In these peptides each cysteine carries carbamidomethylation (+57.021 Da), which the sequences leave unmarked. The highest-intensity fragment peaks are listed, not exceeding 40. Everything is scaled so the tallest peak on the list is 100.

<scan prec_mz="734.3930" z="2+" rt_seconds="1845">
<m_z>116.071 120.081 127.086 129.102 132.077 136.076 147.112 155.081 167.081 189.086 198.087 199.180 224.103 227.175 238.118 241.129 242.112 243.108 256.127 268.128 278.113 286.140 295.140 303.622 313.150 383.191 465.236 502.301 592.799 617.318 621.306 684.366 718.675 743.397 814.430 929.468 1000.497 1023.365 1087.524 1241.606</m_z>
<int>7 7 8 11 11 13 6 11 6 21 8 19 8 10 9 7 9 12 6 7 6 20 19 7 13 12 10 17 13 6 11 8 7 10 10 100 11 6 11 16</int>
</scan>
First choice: LLGPSAPNTDGGQLK
Confidence: 99%
Molecular formula: C63H106N18O22 | Theoretical neutral mass: 1466.7729 Da | Precursor mass error: -1.0 ppm | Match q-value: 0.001 | From protein: Uncharacterized transmembrane protein DDB_G0282061 (DDB_G0282061, Q54T09) | Position in protein: 86-100 | Protein's organism: Dictyostelium discoideum
Peak identities: y1 (147.112) | y5 (502.301) | y6 (617.318) | y9 (929.468) | y9^2 (465.236) | y10 (1000.497) | y11 (1087.524) | y12^2 (592.799) | y13 (1241.606) | y13^2 (621.306) | b2 (227.175) | y1-H2O (129.102) | a2 (199.180) | int GP-CO (127.086) | int GP (155.081) | int GPS-H2O (224.103) | int PSA-H2O (238.118) | int GPS (242.112) | int GGQ (243.108) | int PSA (256.127) | int PNT-H2O (295.140) | int PNT (313.150)

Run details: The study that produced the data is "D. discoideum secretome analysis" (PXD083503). Derived from Dictyostelium discoideum. Sample conditions: material: culture supernatant (secretome); treatment: starvation; time: 6 h; medium: phosphate buffer-sorbitol with 100 µM CaCl2. The enzyme used for digestion was trypsin. Measurements were performed with Q Exactive as the instrument.